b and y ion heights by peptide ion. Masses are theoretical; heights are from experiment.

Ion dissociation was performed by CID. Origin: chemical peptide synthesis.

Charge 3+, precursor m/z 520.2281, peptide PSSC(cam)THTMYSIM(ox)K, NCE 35
	(185.0921 7) (b2)
	(204.1198 1) (y3++)
	(272.1241 3) (b3)
	(294.1482 5) (y2)
	(329.1674 3) (y5++)
	(335.6343 12) (b6++)
	(386.1581 16) (b7++)
	(407.2323 12) (y3)
	(432.1548 2) (b4)
	(445.2115 5) (y7++)
	(451.6784 6) (b8++)
	(494.2643 16) (y4)
	(533.2025 5) (b5)
	(533.2100 5) (b9++)
	(564.2648 2) (y9++)
	(576.7261 7) (b10++)
	(633.2681 10) (b11++)
	(644.2802 9) (y10++)
	(657.3276 25) (y5)
	(670.2614 11) (b6)
	(687.7961 75) (y11++)
	(731.3122 100) (y12++)
	(771.3090 1) (b7)
	(788.3681 16) (y6)
	(889.4158 14) (y7)
	(902.3495 1) (b8)
	(1065.4128 1) (b9)
	(1127.5223 1) (y9)
	(1152.4448 1) (b10)

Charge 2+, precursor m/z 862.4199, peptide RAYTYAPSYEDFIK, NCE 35
	(260.1969 3) (y2)
	(391.2088 3) (b3)
	(407.2653 21) (y3)
	(455.7245 1) (b8++)
	(492.2565 3) (b4)
	(522.2922 14) (y4)
	(537.2562 1) (b9++)
	(616.7953 1) (y10++)
	(651.3348 5) (y5)
	(655.3198 20) (b5)
	(659.2910 5) (b11++)
	(667.3192 1) (y11++)
	(726.3569 100) (b6)
	(732.8251 9) (b12++)
	(784.3694 1) (y13++)
	(789.3672 2) (b13++)
	(814.3981 5) (y6)
	(823.4097 3) (b7)
	(901.4302 2) (y7)
	(910.4418 12) (b8)
	(998.4829 36) (y8)
	(1069.5200 10) (y9)
	(1073.5051 16) (b9)
	(1202.5476 31) (b10)
	(1232.5834 4) (y10)
	(1317.5746 93) (b11)
	(1333.6311 1) (y11)
	(1464.6431 47) (b12)
	(1496.6943 2) (y12)
	(1567.7314 5) (y13)
	(1577.7271 41) (b13)

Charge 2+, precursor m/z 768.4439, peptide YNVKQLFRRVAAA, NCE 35
	(232.1292 1) (y3)
	(278.1135 17) (b2)
	(322.2036 1) (y6++)
	(331.1976 1) (y4)
	(377.1819 10) (b3)
	(447.2476 2) (b7++)
	(452.2798 6) (y8++)
	(487.2987 13) (y5)
	(505.2769 4) (b4)
	(516.3091 5) (y9++)
	(525.2982 6) (b8++)
	(580.3566 17) (y10++)
	(603.3488 23) (b9++)
	(629.8907 22) (y11++)
	(633.3355 10) (b5)
	(643.3998 19) (y6)
	(686.9122 6) (y12++)
	(688.4015 25) (b11++)
	(723.9200 100) (b12++)
	(746.4196 96) (b6)
	(790.4683 5) (y7)
	(903.5523 12) (y8)
	(1031.6108 4) (y9)
	(1049.5891 14) (b8)
	(1159.7058 5) (y10)
	(1205.6902 1) (b9)
	(1258.7743 1) (y11)
	(1304.7585 2) (b10)
	(1372.8171 1) (y12)
	(1375.7957 1) (b11)

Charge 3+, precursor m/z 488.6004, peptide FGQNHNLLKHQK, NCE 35
	(138.0893 1) (y2++)
	(147.1128 1) (y1)
	(205.0972 11) (b2)
	(206.6188 2) (y3++)
	(270.6663 1) (y4++)
	(275.1714 4) (y2)
	(292.6324 1) (b5++)
	(327.2083 2) (y5++)
	(333.1557 4) (b3)
	(349.6539 2) (b6++)
	(383.7503 7) (y6++)
	(406.1959 3) (b7++)
	(412.2303 14) (y3)
	(440.7718 9) (y7++)
	(447.1987 3) (b4)
	(462.7379 4) (b8++)
	(509.3012 8) (y8++)
	(526.7855 2) (b9++)
	(540.3253 14) (y4)
	(566.3227 27) (y9++)
	(584.2576 3) (b5)
	(595.3149 6) (b10++)
	(630.3520 30) (y10++)
	(653.4093 9) (y5)
	(658.8627 100) (y11++)
	(659.3442 100) (b11++)
	(698.3005 2) (b6)
	(766.4934 2) (y6)
	(811.3846 5) (b7)
	(880.5363 1) (y7)
	(924.4686 6) (b8)
	(1017.5952 1) (y8)
	(1052.5636 2) (b9)
	(1189.6226 1) (b10)

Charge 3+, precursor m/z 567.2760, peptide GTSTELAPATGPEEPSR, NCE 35
	(159.0764 1) (b2)
	(244.6268 1) (y4++)
	(246.1084 1) (b3)
	(309.1481 3) (y5++)
	(347.1561 5) (b4)
	(357.6745 10) (y6++)
	(359.2037 4) (y3)
	(386.1852 2) (y7++)
	(476.1987 47) (b5)
	(488.2463 100) (y4)
	(520.7540 43) (y10++)
	(589.2828 50) (b6)
	(612.8146 22) (y12++)
	(617.2889 1) (y5)
	(660.3199 77) (b7)
	(677.3359 11) (y13++)
	(714.3417 5) (y6)
	(727.8597 5) (y14++)
	(757.3727 11) (b8)
	(771.3632 19) (y7)
	(771.3757 19) (y15++)
	(872.4108 1) (y8)
	(929.4575 1) (b10)
	(986.4789 1) (b11)
	(1040.5007 1) (y10)

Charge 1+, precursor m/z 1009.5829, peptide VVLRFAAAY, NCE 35
	(312.2282 1) (b3)
	(324.1554 1) (y3)
	(395.1925 1) (y4)
	(468.3293 15) (b4)
	(542.2609 3) (y5)
	(615.3977 5) (b5)
	(686.4348 5) (b6)
	(698.3621 7) (y6)
	(757.4719 11) (b7)
	(811.4461 39) (y7)
	(828.5090 100) (b8)
	(910.5145 1) (y8)

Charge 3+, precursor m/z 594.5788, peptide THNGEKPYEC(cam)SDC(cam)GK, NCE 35
	(177.0820 1) (b3++)
	(204.1343 1) (y2)
	(205.5928 1) (b4++)
	(239.1139 7) (b2)
	(240.0996 2) (y4++)
	(270.1141 1) (b5++)
	(334.1616 1) (b6++)
	(353.1568 1) (b3)
	(363.6309 1) (y6++)
	(364.1649 7) (y3)
	(382.6879 1) (b7++)
	(410.1783 1) (b4)
	(428.1522 2) (y7++)
	(479.1919 2) (y4)
	(528.7409 8) (b9++)
	(539.2208 6) (b5)
	(558.2103 100) (y9++)
	(566.2239 12) (y5)
	(622.2578 4) (y10++)
	(652.2722 2) (b11++)
	(667.3158 4) (b6)
	(686.7791 5) (y11++)
	(709.7857 8) (b12++)
	(715.2897 11) (y12++)
	(726.2545 8) (y6)
	(764.3686 6) (b7)
	(772.3112 49) (y13++)
	(789.8010 6) (b13++)
	(818.3118 9) (b14++)
	(840.8407 6) (y14++)
	(855.2971 2) (y7)
	(1018.3605 1) (y8)
	(1056.4745 1) (b9)
	(1115.4132 3) (y9)
	(1243.5082 1) (y10)
	(1372.5508 1) (y11)

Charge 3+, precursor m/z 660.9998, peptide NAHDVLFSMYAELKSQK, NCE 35
	(186.0873 1) (b2)
	(269.1244 2) (b5++)
	(275.1714 2) (y2)
	(302.1949 2) (y5++)
	(323.1462 7) (b3)
	(325.6665 1) (b6++)
	(362.2034 28) (y3)
	(399.2007 4) (b7++)
	(402.2347 7) (y7++)
	(438.1732 8) (b4)
	(442.7167 4) (b8++)
	(483.7664 14) (y8++)
	(490.2984 17) (y4)
	(508.2369 7) (b9++)
	(537.2416 14) (b5)
	(549.2866 11) (y9++)
	(592.8026 8) (y10++)
	(603.3824 24) (y5)
	(625.2872 40) (b11++)
	(650.3256 54) (b6)
	(666.3369 5) (y11++)
	(689.8085 5) (b12++)
	(722.8788 27) (y12++)
	(732.4250 32) (y6)
	(746.3505 11) (b13++)
	(772.4131 30) (y13++)
	(797.3940 28) (b7)
	(803.4622 29) (y7)
	(810.3979 14) (b14++)
	(829.9266 100) (y14++)
	(853.9140 8) (b15++)
	(884.4261 22) (b8)
	(898.4560 71) (y15++)
	(917.9432 13) (b16++)
	(966.5255 27) (y8)
	(1015.4666 10) (b9)
	(1097.5659 6) (y9)
	(1178.5299 6) (b10)
	(1184.5980 3) (y10)
	(1249.5670 2) (b11)
	(1331.6664 1) (y11)
	(1378.6096 4) (b12)
	(1444.7505 1) (y12)
	(1491.6937 6) (b13)
	(1543.8188 1) (y13)

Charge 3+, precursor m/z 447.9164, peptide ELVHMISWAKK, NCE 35
	(147.1128 3) (y1)
	(173.6261 1) (y3++)
	(240.1343 1) (b4++)
	(243.1339 2) (b2)
	(266.6657 10) (y4++)
	(275.2078 3) (y2)
	(305.6545 1) (b5++)
	(310.1818 19) (y5++)
	(342.2024 1) (b3)
	(346.2449 16) (y3)
	(362.1965 2) (b6++)
	(366.7238 3) (y6++)
	(405.7126 1) (b7++)
	(432.2440 16) (y7++)
	(479.2613 1) (b4)
	(500.7735 34) (y8++)
	(532.3242 100) (y4)
	(534.2708 1) (b9++)
	(550.3077 33) (y9++)
	(598.3182 14) (b10++)
	(606.8497 3) (y10++)
	(610.3018 1) (b5)
	(619.3562 37) (y5)
	(723.3858 1) (b6)
	(732.4403 1) (y6)
	(810.4178 1) (b7)
	(863.4808 1) (y7)
	(996.4971 1) (b8)
	(1067.5343 1) (b9)

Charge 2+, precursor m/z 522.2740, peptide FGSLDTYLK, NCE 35
	(147.1128 1) (y1)
	(205.0972 32) (b2)
	(260.1969 8) (y2)
	(292.1292 20) (b3)
	(320.1711 1) (y5++)
	(405.2133 6) (b4)
	(420.2291 6) (y7++)
	(423.2602 8) (y3)
	(448.7398 1) (y8++)
	(524.3079 1) (y4)
	(621.2878 3) (b6)
	(639.3348 71) (y5)
	(752.4189 40) (y6)
	(784.3512 4) (b7)
	(839.4509 100) (y7)
	(896.4724 43) (y8)
	(897.4352 25) (b8)

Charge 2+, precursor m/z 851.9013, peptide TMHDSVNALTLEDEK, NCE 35
	(276.1554 3) (y2)
	(370.1544 4) (b3)
	(391.1823 3) (y3)
	(393.1660 1) (b7++)
	(424.2240 1) (y7++)
	(428.6845 1) (b8++)
	(485.1813 5) (b4)
	(485.2266 5) (b9++)
	(520.2249 4) (y4)
	(566.2982 1) (y10++)
	(572.2133 3) (b5)
	(592.2924 1) (b11++)
	(633.3090 6) (y5)
	(667.3277 1) (y12++)
	(671.2817 6) (b6)
	(714.3272 1) (b13++)
	(734.3567 15) (y6)
	(735.8572 100) (y13++)
	(778.8485 1) (b14++)
	(785.3246 4) (b7)
	(847.4407 1) (y7)
	(856.3618 2) (b8)
	(918.4778 6) (y8)
	(969.4459 10) (b9)
	(1032.5208 19) (y9)
	(1070.4935 4) (b10)
	(1131.5892 7) (y10)
	(1183.5776 3) (b11)
	(1218.6212 16) (y11)
	(1312.6201 4) (b12)
	(1333.6482 16) (y12)
	(1427.6471 7) (b13)
	(1470.7070 2) (y13)
	(1556.6897 2) (b14)

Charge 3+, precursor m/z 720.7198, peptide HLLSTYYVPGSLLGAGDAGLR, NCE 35
	(251.1503 1) (b2)
	(288.2030 3) (y2)
	(294.6586 1) (y6++)
	(345.2245 10) (y3)
	(415.2299 6) (y9++)
	(416.2616 31) (y4)
	(471.7720 3) (y10++)
	(489.2582 12) (b8++)
	(531.2885 24) (y5)
	(552.3140 7) (b5)
	(566.2953 6) (b10++)
	(588.3100 67) (y6)
	(592.3251 71) (y13++)
	(609.8113 2) (b11++)
	(641.8593 1) (y14++)
	(659.3471 34) (y7)
	(666.3533 13) (b12++)
	(716.3686 33) (y8)
	(751.4061 45) (b14++)
	(786.9247 100) (b15++)
	(815.4354 46) (b16++)
	(829.4526 30) (y9)
	(872.9489 12) (b17++)
	(878.4407 16) (b7)
	(908.4674 28) (b18++)
	(936.9781 27) (b19++)
	(942.5367 8) (y10)
	(977.5091 68) (b8)
	(993.5202 9) (b20++)
	(1012.0466 1) (y20++)
	(1029.5687 4) (y11)
	(1183.6429 11) (y13)
	(1331.6995 5) (b12)

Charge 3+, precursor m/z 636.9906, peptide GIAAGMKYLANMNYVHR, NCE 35
	(242.1499 6) (b3)
	(287.6584 2) (y4++)
	(312.1779 10) (y2)
	(313.1870 10) (b4)
	(315.1756 1) (b7++)
	(370.2085 1) (b5)
	(396.7073 2) (b8++)
	(410.2001 10) (y6++)
	(411.2463 26) (y3)
	(453.2493 9) (b9++)
	(467.2216 18) (y7++)
	(501.2490 11) (b6)
	(502.7402 10) (y8++)
	(545.7893 9) (b11++)
	(559.2822 16) (y9++)
	(574.3096 45) (y4)
	(611.3096 14) (b12++)
	(629.3439 18) (b7)
	(668.3311 4) (b13++)
	(688.3525 26) (y5)
	(704.8613 17) (y11++)
	(749.8627 10) (b14++)
	(770.3816 16) (y12++)
	(792.4073 12) (b8)
	(798.8923 49) (y13++)
	(799.3969 49) (b15++)
	(819.3930 15) (y6)
	(834.4109 90) (y14++)
	(867.9263 26) (b16++)
	(869.9294 100) (y15++)
	(905.4913 12) (b9)
	(926.4715 1) (y16++)
	(933.4360 8) (y7)
	(976.5284 12) (b10)
	(1004.4731 5) (y8)
	(1090.5714 6) (b11)
	(1117.5571 2) (y9)
	(1221.6118 2) (b12)
	(1280.6205 2) (y10)
	(1335.6548 1) (b13)
	(1597.7865 1) (b15)

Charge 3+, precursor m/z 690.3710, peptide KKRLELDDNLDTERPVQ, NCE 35
	(207.1528 1) (b3++)
	(246.1448 1) (y2)
	(250.1530 1) (y4++)
	(257.1972 1) (b2)
	(328.2161 3) (b5++)
	(343.1976 5) (y3)
	(365.1981 1) (y6++)
	(384.7581 7) (b6++)
	(413.2983 3) (b3)
	(422.7116 1) (y7++)
	(442.2716 30) (b7++)
	(479.2536 1) (y8++)
	(499.2987 11) (y4)
	(499.7851 41) (b8++)
	(526.3824 5) (b4)
	(536.2751 1) (y9++)
	(556.8066 25) (b9++)
	(613.3486 71) (b10++)
	(628.3413 18) (y5)
	(651.3021 4) (y11++)
	(655.4250 9) (b5)
	(670.8621 79) (b11++)
	(721.3859 18) (b12++)
	(729.3890 58) (y6)
	(768.5090 7) (b6)
	(772.3654 1) (y13++)
	(785.9072 20) (b13++)
	(844.4159 100) (y7)
	(863.9578 39) (b14++)
	(883.5359 9) (b7)
	(906.9579 7) (y15++)
	(912.4841 4) (b15++)
	(957.5000 15) (y8)
	(962.0184 42) (b16++)
	(971.0054 21) (y16++)
	(998.5629 7) (b8)
	(1071.5430 19) (y9)
	(1112.6058 3) (b9)
	(1186.5698 12) (y10)
	(1225.6899 1) (b10)
	(1301.5968 1) (y11)
	(1340.7168 1) (b11)
	(1414.6809 1) (y12)
	(1570.8071 1) (b13)
	(1656.8075 1) (y14)